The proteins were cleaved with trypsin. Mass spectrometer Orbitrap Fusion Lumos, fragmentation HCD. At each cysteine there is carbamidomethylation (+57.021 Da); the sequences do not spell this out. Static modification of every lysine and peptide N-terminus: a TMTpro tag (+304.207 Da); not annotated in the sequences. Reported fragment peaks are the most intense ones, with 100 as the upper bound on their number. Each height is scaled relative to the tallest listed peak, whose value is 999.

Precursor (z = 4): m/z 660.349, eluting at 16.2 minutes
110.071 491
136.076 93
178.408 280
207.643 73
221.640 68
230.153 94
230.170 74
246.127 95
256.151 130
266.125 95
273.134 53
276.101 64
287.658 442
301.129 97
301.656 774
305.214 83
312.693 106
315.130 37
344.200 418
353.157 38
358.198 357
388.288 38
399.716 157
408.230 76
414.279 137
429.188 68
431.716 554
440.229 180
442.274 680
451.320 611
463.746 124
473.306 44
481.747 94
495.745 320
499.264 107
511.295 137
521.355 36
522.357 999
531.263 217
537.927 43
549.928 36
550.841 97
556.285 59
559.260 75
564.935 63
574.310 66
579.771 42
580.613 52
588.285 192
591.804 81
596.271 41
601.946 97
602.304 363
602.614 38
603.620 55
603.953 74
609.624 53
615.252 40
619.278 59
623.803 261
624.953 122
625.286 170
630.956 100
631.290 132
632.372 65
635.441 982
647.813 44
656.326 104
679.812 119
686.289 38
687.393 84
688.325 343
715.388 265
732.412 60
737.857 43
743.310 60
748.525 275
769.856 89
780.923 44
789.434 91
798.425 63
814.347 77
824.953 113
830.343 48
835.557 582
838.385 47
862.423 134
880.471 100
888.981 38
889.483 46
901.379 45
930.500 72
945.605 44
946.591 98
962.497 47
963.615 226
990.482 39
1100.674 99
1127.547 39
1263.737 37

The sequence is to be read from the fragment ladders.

Given a precursor m/z of 660.349 and a charge of 4+, the neutral mass equals 2637.367 Da.

The y series is read from the C-terminus and starts from water plus a proton (19.018):
y1 451.320: +432.302 = K(+304.21)
y2 522.357: +71.037 = A
y3 635.441: +113.084 = L/I
y4 748.525: +113.084 = L/I
y5 835.557: +87.032 = S
y6 963.615: +128.058 = Q
y7 1100.674: +137.059 = H
y8 1263.737: +163.063 = Y
The last y ion falls 1374.64 short of MH+, which corresponds to an unread stretch

The b ladder begins at 1.007 (a proton) and is read from the N-terminus:
b1 442.274: +441.267 = H with the terminal +304.21
b2 602.304: +160.030 = C(+57.02)
b3 715.388: +113.084 = L/I
b4 862.423: +147.035 = M(+15.99)
b5 990.482: +128.059 = Q

Across the two ladders, b 990.482 to the complement of y 1263.737: 385.16 = an unread stretch

What the steps support is HCLM[Oxidation]Q{385.16}YHQSLLAK; they leave the rest open. L is written for L/I.

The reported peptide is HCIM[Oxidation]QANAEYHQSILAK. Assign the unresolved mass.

- ANAE: calculated 385.160, observed 385.16
The whole peptide comes to 2637.365 Da, against 2637.367 measured.

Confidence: confident
Peak annotations: 451.320: y_1, 522.357: y_2, 635.441: y_3, 748.525: y_4, 835.557: y_5, 963.615: y_6, 1100.674: y_7, 550.841: y_7^2, 1263.737: y_8, 632.372: y_8^2, 732.412: y_10^2, 789.434: y_11^2, 824.953: y_12^2, 888.981: y_13^2, 962.497: y_14^2, 442.274: b_1, 221.640: b_1^2, 602.304: b_2, 301.656: b_2^2, 715.388: b_3, 358.198: b_3^2, 862.423: b_4, 431.716: b_4^2, 990.482: b_5, 495.745: b_5^2, 531.263: b_6^2, 588.285: b_7^2, 623.803: b_8^2, 688.325: b_9^2, 769.856: b_10^2, 838.385: b_11^2, 559.260: b_11^3, 601.946: b_12^3, 630.956: b_13^3, 945.605: y_6-H2O, 946.591: y_6-NH3, 473.306: y_6-H2O^2, 780.923: y_11-NH3^2, 880.471: y_13-NH3^2, 930.500: y_14-CH4SO^2, 798.425: b_4-CH4SO, 579.771: b_7-NH3^2, 679.812: b_9-NH3^2, 414.279: a_1, 574.310: a_2, 687.393: a_3, 266.125: HQ internal, 273.134: YH-CO internal, 276.101: M[Oxidation]Q internal, 301.129: YH internal, 315.130: NAE internal, 353.157: HQS internal, 429.188: YHQ internal, 110.071: imm H, 136.076: imm Y, 305.214: tag ion, 631.290: b_13^3+i, 889.483: y_13^2+i